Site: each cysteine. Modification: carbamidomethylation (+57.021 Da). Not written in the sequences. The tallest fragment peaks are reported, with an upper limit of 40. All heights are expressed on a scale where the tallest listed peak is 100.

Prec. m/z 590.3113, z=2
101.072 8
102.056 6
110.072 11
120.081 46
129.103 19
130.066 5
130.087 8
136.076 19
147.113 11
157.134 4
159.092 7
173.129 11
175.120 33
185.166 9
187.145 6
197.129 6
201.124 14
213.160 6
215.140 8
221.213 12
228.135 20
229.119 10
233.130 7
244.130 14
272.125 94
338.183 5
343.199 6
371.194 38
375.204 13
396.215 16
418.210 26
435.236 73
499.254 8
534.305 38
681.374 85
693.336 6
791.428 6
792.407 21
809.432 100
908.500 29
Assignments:
ion	m/z
y6+	809.43
b2+	272.13
y5+	681.37
y3+	435.24
immonium F	120.08
b3+	371.19
y4+	534.31
y1+	175.12
y7+	908.50
y3-NH3+	418.21
y6-NH3+	792.41
VQ internal	228.14
immonium Y	136.08
a2+	244.13
VQF internal	375.20
IV-CO internal	185.17
immonium Q	101.07
b4+	499.25
a3+	343.20
VP internal	197.13
IV internal	213.16
y2+	338.18
Assignment: [+43.0058]-DIVQFVPYR, 99%
Calculated mass: 1178.6084 Da | Mass error: -0.3 ppm | Bond coverage: 7 of 8 | Protein match: Copine-1 (CPNE1, Q99829) | Location: 479-487 | Precursor neutral mass: 1178.608 Da | Residues the ladder does not order: D1-I2

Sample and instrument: The sample analysed here came from Homo sapiens. Sample conditions: material: bladder tissue; method: LC-MS/MS, Q Exactive HF. The digestion used trypsin. The fragments were produced by HCD.